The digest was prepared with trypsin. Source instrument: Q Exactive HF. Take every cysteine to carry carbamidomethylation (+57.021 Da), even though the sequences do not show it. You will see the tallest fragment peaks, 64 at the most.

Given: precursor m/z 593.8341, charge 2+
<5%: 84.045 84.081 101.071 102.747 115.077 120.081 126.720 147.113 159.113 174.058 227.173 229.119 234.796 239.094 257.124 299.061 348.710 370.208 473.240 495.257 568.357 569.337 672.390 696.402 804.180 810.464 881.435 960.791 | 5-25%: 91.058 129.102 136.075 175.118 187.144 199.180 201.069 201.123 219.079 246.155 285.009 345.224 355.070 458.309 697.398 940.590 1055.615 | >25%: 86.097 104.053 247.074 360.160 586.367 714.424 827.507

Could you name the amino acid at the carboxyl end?
The residue is arginine (R).

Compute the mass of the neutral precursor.
The m/z less the proton mass (1.00728), all multiplied by 2, is 1185.654 Da.

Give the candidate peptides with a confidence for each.
1. MDLLQQIVAR, probability 99%

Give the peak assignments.
84.045	Q-NH3 immonium
86.097	L/I immonium
101.071	Q immonium
104.053	M immonium
175.118	y1
199.180	int. LL-CO
201.123	int. DL-CO
219.079	a2
227.173	int. LL
229.119	int. DL
246.155	y2
247.074	b2
257.124	int. QQ
345.224	y3
360.160	b3
370.208	int. LQQ
458.309	y4
473.240	b4
569.337	y5-NH3
586.367	y5
697.398	y6-NH3
714.424	y6
827.507	y7
940.590	y8
1055.615	y9

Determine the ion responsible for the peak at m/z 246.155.
The m/z 246.155 peak is y2, meaning the last 2 residues (AR), charge 1+.

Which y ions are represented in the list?
y1, y2, y3, y4, y5, y6, y7, y8 and y9.

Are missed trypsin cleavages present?
None present.

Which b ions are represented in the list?
b2, b3 and b4.